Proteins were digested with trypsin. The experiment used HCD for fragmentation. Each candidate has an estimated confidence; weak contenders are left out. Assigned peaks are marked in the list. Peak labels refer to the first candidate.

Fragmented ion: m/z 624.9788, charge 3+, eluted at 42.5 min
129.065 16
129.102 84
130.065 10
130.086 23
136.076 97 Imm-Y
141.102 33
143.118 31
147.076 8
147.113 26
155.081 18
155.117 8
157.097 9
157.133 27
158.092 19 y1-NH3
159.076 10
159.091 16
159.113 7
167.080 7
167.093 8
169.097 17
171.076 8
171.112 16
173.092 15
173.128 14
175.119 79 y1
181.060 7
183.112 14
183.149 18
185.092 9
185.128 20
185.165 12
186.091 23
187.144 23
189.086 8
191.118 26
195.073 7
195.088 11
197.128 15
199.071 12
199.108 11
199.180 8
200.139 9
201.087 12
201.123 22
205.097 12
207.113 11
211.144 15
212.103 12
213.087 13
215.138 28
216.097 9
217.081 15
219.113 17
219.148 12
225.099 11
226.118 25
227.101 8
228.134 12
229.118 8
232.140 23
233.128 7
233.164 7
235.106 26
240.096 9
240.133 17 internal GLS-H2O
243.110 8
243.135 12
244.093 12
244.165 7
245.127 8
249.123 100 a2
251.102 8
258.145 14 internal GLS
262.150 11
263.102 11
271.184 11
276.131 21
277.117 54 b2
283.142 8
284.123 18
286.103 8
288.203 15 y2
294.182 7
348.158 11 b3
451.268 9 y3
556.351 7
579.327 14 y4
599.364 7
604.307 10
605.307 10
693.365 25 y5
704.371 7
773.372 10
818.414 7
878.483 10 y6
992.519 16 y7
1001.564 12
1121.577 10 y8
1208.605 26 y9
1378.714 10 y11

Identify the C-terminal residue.
Arginine, written R.

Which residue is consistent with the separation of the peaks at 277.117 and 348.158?
Peak-to-peak difference 71.041; matches alanine (A), residue mass 71.037.

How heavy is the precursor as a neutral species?
1871.915 Da, where the mass equals 3 times (m/z − 1.00728).

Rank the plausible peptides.
1. FEAFGLSENK[+57.0215]NQYLR - high

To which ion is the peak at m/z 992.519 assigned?
That peak, m/z 992.519, is y7: the last 7 residues (NKNQYLR), charge 1+.

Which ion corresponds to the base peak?
The ion a2 accounts for m/z 249.123: the first 2 residues (FE), charge 1+, minus CO.

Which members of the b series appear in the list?
b2 and b3.

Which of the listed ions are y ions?
y1, y2, y3, y4, y5, y6, y7, y8, y9 and y11.